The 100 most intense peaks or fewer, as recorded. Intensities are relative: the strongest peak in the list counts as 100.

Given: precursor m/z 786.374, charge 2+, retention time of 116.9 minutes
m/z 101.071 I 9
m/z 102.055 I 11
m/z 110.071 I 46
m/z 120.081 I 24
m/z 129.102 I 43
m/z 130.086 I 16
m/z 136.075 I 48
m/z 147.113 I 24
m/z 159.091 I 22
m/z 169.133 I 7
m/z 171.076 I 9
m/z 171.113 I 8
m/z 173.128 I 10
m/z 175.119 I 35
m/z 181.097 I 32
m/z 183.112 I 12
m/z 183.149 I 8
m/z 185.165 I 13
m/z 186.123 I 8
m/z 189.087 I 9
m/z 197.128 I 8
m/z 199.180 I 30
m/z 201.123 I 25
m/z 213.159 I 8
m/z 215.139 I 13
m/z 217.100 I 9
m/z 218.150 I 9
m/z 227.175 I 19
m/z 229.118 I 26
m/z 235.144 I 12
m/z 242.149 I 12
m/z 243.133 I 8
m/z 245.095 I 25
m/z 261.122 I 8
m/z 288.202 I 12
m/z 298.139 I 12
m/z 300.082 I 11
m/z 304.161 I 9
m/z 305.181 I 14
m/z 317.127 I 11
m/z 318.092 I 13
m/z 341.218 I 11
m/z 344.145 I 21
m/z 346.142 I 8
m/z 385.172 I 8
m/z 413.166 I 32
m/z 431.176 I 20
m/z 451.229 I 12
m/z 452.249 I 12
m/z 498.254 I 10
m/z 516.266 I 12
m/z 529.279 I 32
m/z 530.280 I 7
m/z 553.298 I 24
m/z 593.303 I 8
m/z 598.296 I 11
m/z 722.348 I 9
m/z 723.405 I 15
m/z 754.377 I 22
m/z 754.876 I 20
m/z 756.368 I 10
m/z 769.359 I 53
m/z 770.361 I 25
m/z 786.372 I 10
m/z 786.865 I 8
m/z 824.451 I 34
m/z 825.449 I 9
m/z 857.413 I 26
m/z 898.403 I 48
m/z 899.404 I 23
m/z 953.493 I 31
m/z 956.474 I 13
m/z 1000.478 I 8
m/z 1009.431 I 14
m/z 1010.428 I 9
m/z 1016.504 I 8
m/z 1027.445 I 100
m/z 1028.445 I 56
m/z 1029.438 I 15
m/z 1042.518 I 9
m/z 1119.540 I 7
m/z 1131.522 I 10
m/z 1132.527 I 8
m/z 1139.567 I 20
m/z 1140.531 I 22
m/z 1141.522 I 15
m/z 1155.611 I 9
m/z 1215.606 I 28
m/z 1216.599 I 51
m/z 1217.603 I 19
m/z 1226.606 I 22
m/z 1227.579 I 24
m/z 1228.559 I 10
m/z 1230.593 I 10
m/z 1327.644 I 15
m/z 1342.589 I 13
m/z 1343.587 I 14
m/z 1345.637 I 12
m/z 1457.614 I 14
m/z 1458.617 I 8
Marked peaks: y1 = 147.113 | y2 = 218.150 | y3 = 305.181 | y4 = 452.249 | y5 = 553.298 | y7 = 723.405 | y8 = 824.451 | y9 = 953.493 | y10 = 1139.567 | y11 = 1226.606 | y12 = 1327.644 | b2 = 245.095 | b3 = 346.142 | y1-H2O = 129.102 | y1-NH3 = 130.086 | y2-NH3 = 201.123 | b2-CH4SO = 181.097 | a2 = 217.100 | parent-CH4SO 2+ = 754.377 | parent 2+ = 786.372 | imm(E) = 102.055 | imm(F) = 120.081 | imm(W) = 159.091 | parent-CH4SO 2+ isotope = 754.876 | y8 isotope = 825.449
Plausible peptides:
#1 M[+15.9949]PTSWETGITFSAK 0.99
Modifications: oxidation on M1; Molecular formula: C70H106N16O23S; Calculated mass: 1570.7337 Da; Intensity explained: 27%; Backbone bonds with an ion: 11 of 13; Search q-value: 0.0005; Stretches of unproven order: M1-P2, G8-I9

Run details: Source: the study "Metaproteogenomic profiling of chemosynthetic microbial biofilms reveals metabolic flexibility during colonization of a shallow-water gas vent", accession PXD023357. Sample details: organism: microbial mat metagenome (Epsilon- and Gammaproteobacteria); material: filamentous microbial biofilm; setting: shallow-water marine gas vent, about 3 m depth; extract: total protein, Laemmli buffer and urea, in-gel trypsin digest; method: label-free nanoLC-MS/MS, C18, Q Exactive HF, data-dependent acquisition. The proteins had been digested by trypsin.